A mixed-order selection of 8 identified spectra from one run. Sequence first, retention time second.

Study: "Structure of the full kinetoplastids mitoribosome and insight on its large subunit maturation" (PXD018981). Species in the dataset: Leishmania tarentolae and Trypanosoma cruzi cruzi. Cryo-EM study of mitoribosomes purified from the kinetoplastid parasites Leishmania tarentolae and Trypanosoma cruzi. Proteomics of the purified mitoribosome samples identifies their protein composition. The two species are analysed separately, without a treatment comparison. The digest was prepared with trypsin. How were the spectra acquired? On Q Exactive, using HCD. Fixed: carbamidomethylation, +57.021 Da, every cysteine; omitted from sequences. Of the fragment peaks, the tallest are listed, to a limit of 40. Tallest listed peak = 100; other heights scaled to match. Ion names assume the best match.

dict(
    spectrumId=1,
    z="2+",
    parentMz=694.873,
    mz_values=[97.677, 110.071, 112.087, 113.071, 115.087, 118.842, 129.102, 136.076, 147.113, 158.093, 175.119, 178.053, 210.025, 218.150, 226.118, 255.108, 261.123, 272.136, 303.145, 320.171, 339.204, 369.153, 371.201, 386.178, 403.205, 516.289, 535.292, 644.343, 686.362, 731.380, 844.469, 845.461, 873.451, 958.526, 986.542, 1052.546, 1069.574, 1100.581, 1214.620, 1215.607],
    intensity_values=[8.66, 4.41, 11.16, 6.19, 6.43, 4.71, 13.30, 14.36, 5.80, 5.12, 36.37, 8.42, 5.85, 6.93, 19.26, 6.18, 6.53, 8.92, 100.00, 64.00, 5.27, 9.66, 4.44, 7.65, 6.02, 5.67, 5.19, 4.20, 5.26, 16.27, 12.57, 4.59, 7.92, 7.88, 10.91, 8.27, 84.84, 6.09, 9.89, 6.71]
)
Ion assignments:
175.119: y1+ +R
403.205: y4+ +GGN
516.289: y5+ +L
644.343: y7+ +GA
731.380: y8+ +S
844.469: y9+ +L
1069.574: y11+ +PQ
535.292: y11++
320.171: b2+ +YR
873.451: b8+
986.542: b9+ +L
1100.581: b11+ +GG
1214.620: b12+ +N
158.093: y1-NH3+
272.136: y2-NH3+
386.178: y4-NH3+
1052.546: y11-NH3+
303.145: b2-NH3+
845.461: a8+
686.362: parent-NH3++
226.118: internal PQ
339.204: internal PQL
112.087: imm. R-NH3
136.076: imm. Y
Possible identities:
#1 YRPQLSGALGGNR	near certain, 99%
Elution time: 64.5 minutes

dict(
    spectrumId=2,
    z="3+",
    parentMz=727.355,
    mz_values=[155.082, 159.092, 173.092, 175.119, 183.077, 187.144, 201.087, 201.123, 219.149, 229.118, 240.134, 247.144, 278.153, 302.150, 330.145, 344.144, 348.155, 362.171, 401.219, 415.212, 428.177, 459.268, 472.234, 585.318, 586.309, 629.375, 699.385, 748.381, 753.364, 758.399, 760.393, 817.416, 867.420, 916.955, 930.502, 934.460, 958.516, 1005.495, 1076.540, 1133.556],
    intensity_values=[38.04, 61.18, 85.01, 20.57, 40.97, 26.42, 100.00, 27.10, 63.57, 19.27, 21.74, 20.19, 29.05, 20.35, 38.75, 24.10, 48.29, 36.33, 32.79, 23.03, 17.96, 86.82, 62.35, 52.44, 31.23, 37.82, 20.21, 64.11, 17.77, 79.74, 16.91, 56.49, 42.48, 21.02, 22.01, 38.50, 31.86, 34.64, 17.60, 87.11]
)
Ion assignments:
278.153: y2+ +MK
415.212: y3+ +H
472.234: y4+ +G
585.318: y5+ +L
748.381: y6+ +Y
934.460: y7+ +W
1005.495: y8+ +A
1076.540: y9+ +A
1133.556: y10+ +G
753.364: y13++ +DEK
867.420: y15++ +DI
916.955: y16++ +V
201.087: b2+ +EA
348.155: b3+ +F
183.077: b2-H2O+
330.145: b3-H2O+
173.092: a2+
201.123: internal DI-CO
219.149: internal FV-CO
229.118: internal DI
247.144: internal FV
344.144: internal DID
362.171: internal FVD
159.092: imm. W
Possible identities:
#1 EAFVDIDEKGAAWYLGHMK	near certain, 99%
Elution time: 129.3 minutes

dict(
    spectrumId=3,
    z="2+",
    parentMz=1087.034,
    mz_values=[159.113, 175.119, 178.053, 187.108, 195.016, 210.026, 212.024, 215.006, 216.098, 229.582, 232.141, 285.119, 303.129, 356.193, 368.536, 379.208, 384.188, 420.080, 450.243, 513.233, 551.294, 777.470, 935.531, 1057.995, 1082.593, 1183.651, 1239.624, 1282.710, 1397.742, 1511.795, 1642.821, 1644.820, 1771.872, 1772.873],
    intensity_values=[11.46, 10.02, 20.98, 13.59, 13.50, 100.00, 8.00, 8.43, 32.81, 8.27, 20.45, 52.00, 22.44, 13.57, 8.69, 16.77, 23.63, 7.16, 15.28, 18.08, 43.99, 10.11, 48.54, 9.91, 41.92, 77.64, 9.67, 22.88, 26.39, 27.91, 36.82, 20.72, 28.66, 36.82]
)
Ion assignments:
175.119: y1+ +R
232.141: y2+ +G
379.208: y3+ +F
450.243: y4+ +A
551.294: y5+ +T
777.470: y7+ +LI
935.531: y9+ +GT
1082.593: y10+ +F
1183.651: y11+ +T
1282.710: y12+ +V
1397.742: y13+ +D
1511.795: y14+ +N
1642.821: y15+ +M
1771.872: y16+ +E
216.098: b2+ +SQ
303.129: b3+ +S
285.119: b3-H2O+
384.188: b4-H2O+
513.233: b5-H2O+
159.113: internal SV-CO
187.108: internal SV
1772.873: y16+ M+1
Possible identities:
#1 SQSVEMNDVTFGTLITAFGR	near certain, 99%
Elution time: 138.5 minutes

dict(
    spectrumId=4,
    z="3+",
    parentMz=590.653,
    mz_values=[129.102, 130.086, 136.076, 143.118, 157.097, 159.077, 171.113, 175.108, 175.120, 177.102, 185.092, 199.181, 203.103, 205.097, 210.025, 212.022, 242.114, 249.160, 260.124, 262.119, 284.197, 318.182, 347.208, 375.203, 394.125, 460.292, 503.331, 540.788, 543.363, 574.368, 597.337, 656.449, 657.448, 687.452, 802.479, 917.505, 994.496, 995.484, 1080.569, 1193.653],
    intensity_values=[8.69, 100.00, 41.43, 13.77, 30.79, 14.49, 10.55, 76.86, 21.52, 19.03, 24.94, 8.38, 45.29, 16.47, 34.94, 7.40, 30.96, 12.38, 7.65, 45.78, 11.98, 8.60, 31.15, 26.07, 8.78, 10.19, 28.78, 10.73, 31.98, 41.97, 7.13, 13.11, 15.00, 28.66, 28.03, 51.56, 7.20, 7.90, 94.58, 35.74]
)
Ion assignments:
175.120: y1+ +R
503.331: y4+ +SLK
574.368: y5+ +A
687.452: y6+ +L
802.479: y7+ +D
917.505: y8+ +D
1080.569: y9+ +Y
540.788: y9++
1193.653: y10+ +I
203.103: b2+ +TT
260.124: b3+ +G
185.092: b2-H2O+
242.114: b3-H2O+
175.108: a2+
143.118: internal GL-CO
159.077: internal TG
171.113: internal GL
177.102: internal GF-CO
205.097: internal GF
262.119: internal GFG
284.197: internal GLI
318.182: internal FGL
375.203: internal GFGL
394.125: internal YDD
136.076: imm. Y
Possible identities:
#1 TTGFGLIYDDLASLKR	near certain, 99%
Elution time: 134.3 minutes

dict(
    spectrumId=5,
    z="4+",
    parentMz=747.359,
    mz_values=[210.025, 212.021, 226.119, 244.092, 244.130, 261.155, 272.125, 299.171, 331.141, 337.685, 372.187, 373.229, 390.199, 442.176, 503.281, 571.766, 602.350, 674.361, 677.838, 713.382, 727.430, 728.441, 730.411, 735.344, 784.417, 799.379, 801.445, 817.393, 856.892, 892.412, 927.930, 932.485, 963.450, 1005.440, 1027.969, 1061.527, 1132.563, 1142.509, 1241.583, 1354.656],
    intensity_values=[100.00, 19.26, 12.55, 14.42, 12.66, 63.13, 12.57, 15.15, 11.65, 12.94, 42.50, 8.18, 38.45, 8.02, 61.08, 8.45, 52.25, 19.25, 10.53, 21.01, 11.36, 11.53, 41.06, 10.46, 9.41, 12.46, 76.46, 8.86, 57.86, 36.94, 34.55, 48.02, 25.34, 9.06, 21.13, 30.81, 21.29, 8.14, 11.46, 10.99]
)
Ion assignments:
261.155: y2+ +NK
390.199: y3+ +E
503.281: y4+ +L
602.350: y5+ +V
730.411: y6+ +Q
801.445: y7+ +A
932.485: y8+ +M
1061.527: y9+ +E
1132.563: y10+ +A
373.229: b3+ +KML
817.393: b6+ +EWE
1005.440: b8+ +GM
1142.509: b9+ +H
571.766: b9++
1241.583: b10+ +V
1354.656: b11+ +L
677.838: b11++
735.344: b12++ +D
799.379: b13++ +Q
856.892: b14++ +D
892.412: b15++ +A
927.930: b16++ +A
963.450: b17++ +A
1027.969: b18++ +E
244.130: y2-NH3+
372.187: y3-H2O+
713.382: y6-NH3+
784.417: y7-NH3+
244.092: internal DQ
272.125: internal AAE
299.171: internal AQV
331.141: internal MAQ
Possible identities:
#1 KMLEWEGMHVLDQDAAAEMAQVLENK	near certain, 99%
Elution time: 137.2 minutes

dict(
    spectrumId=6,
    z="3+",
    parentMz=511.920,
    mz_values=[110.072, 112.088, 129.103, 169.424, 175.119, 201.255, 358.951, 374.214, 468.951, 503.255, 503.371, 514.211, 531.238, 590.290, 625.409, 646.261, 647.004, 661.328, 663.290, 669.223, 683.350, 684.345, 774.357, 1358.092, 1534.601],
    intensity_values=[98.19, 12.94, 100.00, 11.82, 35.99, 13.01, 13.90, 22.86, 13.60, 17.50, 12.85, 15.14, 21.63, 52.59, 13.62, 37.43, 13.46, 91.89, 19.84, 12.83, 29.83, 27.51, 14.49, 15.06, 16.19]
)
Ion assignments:
175.119: y1+ +R
374.214: y3+ +AQ
503.255: y4+ +E
590.290: y5+ +S
661.328: y6+ +A
531.238: b4+
646.261: b5+ +D
774.357: b6+ +K
514.211: b4-NH3+
112.088: imm. R-NH3
Possible identities:
#1 QRMDDKVASEAQR	near certain, 99%
Elution time: 34.5 minutes

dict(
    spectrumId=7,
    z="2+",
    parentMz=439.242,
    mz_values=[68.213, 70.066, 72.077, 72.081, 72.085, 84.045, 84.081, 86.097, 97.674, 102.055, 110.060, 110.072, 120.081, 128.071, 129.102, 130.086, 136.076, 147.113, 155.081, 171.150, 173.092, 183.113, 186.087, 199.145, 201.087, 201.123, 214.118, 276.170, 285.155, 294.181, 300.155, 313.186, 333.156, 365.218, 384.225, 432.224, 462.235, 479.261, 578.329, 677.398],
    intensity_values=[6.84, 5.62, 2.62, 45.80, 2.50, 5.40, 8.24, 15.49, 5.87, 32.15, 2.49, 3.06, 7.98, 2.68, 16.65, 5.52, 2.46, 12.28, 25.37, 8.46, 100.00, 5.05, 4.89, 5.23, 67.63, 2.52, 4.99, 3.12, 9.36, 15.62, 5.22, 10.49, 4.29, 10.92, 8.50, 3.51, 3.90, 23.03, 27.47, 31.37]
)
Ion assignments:
147.113: y1+ +K
294.181: y2+ +F
365.218: y3+ +A
479.261: y4+ +N
578.329: y5+ +V
677.398: y6+ +V
201.087: b2+ +AE
300.155: b3+ +V
129.102: y1-H2O+
130.086: y1-NH3+
276.170: y2-H2O+
462.235: y4-NH3+
173.092: a2+
171.150: internal VV-CO
186.087: internal NA
199.145: internal VV
214.118: internal VN
285.155: internal VNA
313.186: internal VVN
333.156: internal NAF
384.225: internal VVNA
432.224: internal VNAF
72.081: imm. V
84.045: imm. E-H2O
84.081: imm. K-NH3
102.055: imm. E
120.081: imm. F
Possible identities:
#1 AEVVNAFK	near certain, 99%
Elution time: 56.0 minutes

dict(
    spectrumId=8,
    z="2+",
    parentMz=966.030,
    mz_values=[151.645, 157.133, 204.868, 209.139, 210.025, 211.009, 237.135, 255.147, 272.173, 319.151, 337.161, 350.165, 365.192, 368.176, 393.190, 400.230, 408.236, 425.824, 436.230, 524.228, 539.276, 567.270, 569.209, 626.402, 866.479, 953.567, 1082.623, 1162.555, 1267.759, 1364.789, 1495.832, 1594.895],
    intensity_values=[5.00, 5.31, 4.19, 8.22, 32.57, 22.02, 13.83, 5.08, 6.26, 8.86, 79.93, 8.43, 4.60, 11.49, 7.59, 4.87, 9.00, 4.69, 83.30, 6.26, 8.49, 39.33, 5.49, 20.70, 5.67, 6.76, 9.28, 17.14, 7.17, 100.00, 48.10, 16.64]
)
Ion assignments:
272.173: y2+ +PR
400.230: y3+ +Q
626.402: y5+ +LI
953.567: y8+ +VLD
1082.623: y9+ +E
1364.789: y12+ +PGK
1495.832: y13+ +M
1594.895: y14+ +V
866.479: y15++ +H
337.161: b3+ +AQH
436.230: b4+ +V
567.270: b5+ +M
539.276: b10++
255.147: y2-NH3+
319.151: b3-H2O+
408.236: a4+
209.139: internal HV-CO
237.135: internal HV
365.192: internal QHV
368.176: internal HVM
Possible identities:
#1 AQHVMPGKEVLDLIQPR	near certain, 99%
Elution time: 109.2 minutes